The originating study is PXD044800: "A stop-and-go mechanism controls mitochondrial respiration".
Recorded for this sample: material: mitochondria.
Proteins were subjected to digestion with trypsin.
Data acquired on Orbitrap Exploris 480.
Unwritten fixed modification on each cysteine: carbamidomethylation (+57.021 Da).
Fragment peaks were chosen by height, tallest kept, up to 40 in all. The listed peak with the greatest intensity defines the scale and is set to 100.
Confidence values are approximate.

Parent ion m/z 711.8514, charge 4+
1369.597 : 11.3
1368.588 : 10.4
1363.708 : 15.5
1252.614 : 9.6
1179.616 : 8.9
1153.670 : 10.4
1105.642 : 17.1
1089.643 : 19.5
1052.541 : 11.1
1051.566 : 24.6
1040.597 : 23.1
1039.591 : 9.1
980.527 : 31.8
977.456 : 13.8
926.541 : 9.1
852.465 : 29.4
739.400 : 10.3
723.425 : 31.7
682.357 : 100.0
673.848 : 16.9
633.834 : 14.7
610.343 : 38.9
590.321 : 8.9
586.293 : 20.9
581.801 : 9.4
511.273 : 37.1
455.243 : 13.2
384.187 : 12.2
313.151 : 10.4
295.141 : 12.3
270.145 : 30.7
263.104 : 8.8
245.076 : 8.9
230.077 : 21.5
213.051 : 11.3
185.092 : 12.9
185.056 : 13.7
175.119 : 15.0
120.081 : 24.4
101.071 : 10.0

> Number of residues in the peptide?
24 residues long.

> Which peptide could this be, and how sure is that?
DNSLRPFM[+15.9949]FDELPSQAQELVAQHR (secure)

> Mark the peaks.
imm(Q) at 101.071, imm(F) at 120.081, y1 at 175.119, int PS at 185.092, b2-NH3 at 213.051, b2 at 230.077, int DE at 245.076, int FD at 263.104, int PSQ-H2O at 295.141, int PSQ at 313.151, int PSQA at 384.187, y12^3 at 455.243, y4 at 511.273, y10-NH3^2 at 581.801, b5 at 586.293, y10^2 at 590.321, y5 at 610.343, y11^2 at 633.834, y12-NH3^2 at 673.848, y12^2 at 682.357, y6 at 723.425, y7 at 852.465, b8 at 977.456, y8 at 980.527, y9 at 1051.566, y10 at 1179.616, y12 at 1363.708, b11 at 1368.588, b11 iso1 at 1369.597

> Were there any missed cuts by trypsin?
The peptide contains none.

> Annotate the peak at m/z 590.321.
m/z 590.321 represents y10^2, namely the last 10 residues (QAQELVAQHR), charge 2+.

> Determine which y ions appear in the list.
y1, y4, y5, y6, y7, y8, y9, y10, y11 and y12.

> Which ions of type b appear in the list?
b2, b5, b8 and b11.